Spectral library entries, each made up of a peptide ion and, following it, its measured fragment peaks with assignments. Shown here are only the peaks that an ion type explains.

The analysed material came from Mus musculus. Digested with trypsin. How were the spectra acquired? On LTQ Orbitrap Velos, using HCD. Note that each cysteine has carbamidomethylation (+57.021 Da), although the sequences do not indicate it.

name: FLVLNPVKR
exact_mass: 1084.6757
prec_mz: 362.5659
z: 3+
mz: [84.081, 86.097, 120.081, 158.093, 175.119, 185.164, 197.128, 213.160, 228.132, 233.165, 261.157, 303.210, 499.336, 596.354, 613.376, 726.458]
intensity: [19, 65, 100, 3, 25, 26, 13, 8, 6, 15, 4, 5, 27, 3, 12, 8]
annotation: ["imm. K-NH3", "imm. L/I", "imm. F", "y1-NH3", "y1", "internal LV-CO", "internal PV", "internal LV", "internal LN", "a2", "b2", "y2", "y4", "y5-NH3", "y5", "y6"]
How sure: near certain

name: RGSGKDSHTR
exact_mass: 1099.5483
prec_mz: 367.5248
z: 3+
mz: [84.081, 110.072, 175.119, 207.118, 241.629, 276.167, 301.160, 330.189, 358.187, 413.229, 486.280, 500.252, 615.285]
intensity: [100, 55, 48, 16, 14, 54, 29, 34, 34, 27, 14, 49, 31]
annotation: ["imm. K-NH3", "imm. H", "y1", "y3++", "y4-H2O++", "y2", "b3", "a4", "b4", "y3", "b5", "y4", "y5"]
How sure: near certain